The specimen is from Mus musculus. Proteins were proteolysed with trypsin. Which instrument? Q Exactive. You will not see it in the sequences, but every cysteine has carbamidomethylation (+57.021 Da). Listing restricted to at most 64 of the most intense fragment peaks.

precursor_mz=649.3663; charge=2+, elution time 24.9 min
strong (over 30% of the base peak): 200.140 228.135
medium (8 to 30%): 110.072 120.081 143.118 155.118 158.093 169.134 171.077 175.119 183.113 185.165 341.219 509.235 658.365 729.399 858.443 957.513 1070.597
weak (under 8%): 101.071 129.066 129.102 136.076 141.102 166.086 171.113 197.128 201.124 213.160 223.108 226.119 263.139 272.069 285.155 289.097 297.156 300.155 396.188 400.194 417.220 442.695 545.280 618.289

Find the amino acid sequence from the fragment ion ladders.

Neutral precursor mass: 1296.718 Da, from m/z 649.3663 at charge 2+.

The y series goes from the C-terminus, and its starting value is water plus a proton (19.018):
y1 175.119: +156.101 = R
y3 417.220: +242.101 = maybe N + Q; order not shown
y4 545.280: +128.060 = Q
y5 658.365: +113.085 = L/I
y6 729.399: +71.034 = A
y7 858.443: +129.044 = E
y8 957.513: +99.070 = V
y9 1070.597: +113.084 = L/I
From the last y ion to the intact peptide (MH+): 227.13 = maybe A + R, or L/I + N, or Q + V; order not shown

b ions in order from the N-terminus, measured from a proton (1.007):
b2 228.135: +227.128 = maybe A + R, or L/I + N, or Q + V; order not shown
b3 341.219: +113.084 = L/I

The steps fix [gap 227.128]LVEALQ[gap 242.101]R, where a mass stands for residues that they leave open. I and L are not distinguished.

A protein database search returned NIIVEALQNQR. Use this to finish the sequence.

NI weighs 227.127, for the gap of 227.128.
NQ weighs 242.102, for the gap of 242.101.
Its calculated mass is 1296.715 Da, and the precursor gives 1296.718.

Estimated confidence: secure, 99%
Identified fragments:
* 101.07 = immonium Q
* 158.09 = y1-NH3
* 175.12 = y1
* 185.17 = int IV-CO
* 200.14 = a2
* 213.16 = int IV
* 228.14 = b2
* 300.16 = int VEA
* 341.22 = b3
* 400.19 = y3-NH3
* 417.22 = y3
* 545.28 = y4
* 658.37 = y5
* 729.40 = y6
* 858.44 = y7
* 957.51 = y8
* 1070.60 = y9